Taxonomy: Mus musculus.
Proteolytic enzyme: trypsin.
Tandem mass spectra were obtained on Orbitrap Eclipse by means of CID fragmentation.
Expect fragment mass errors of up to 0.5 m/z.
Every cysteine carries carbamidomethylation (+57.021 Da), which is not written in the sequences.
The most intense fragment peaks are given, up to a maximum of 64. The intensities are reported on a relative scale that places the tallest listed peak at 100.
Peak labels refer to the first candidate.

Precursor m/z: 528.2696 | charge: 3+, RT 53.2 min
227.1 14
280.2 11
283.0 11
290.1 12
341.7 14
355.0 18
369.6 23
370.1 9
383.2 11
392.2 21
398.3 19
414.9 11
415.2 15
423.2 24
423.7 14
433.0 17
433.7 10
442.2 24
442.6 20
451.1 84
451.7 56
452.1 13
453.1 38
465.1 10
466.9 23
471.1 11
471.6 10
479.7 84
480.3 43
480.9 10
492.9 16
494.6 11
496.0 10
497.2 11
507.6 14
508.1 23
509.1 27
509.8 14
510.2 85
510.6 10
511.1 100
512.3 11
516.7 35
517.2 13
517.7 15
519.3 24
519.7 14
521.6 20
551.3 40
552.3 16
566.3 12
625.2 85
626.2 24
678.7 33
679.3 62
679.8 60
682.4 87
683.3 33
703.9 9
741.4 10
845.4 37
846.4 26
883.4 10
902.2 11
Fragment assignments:
290.1 → y2
453.1 → y3
510.2 → y4
625.2 → y5
369.6 → y6^2
451.1 → y7^2
516.7 → y8^2
679.3 → y11^2
551.3 → b5
682.4 → b6
341.7 → b6^2
845.4 → b7
423.2 → b7^2
479.7 → b8^2
227.1 → b2 or y3^2
566.3 → y9^2 or b10^2
552.3 → b5 isotope
626.2 → y5 isotope
683.3 → b6 isotope
Likeliest peptide: LLPQVMYLDGYDR - 99%
PTMs: none
Molecular formula: C72H111N17O21S
Explained intensity: 48%
Bond coverage: 8 of 12
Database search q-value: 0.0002
Species: Mus musculus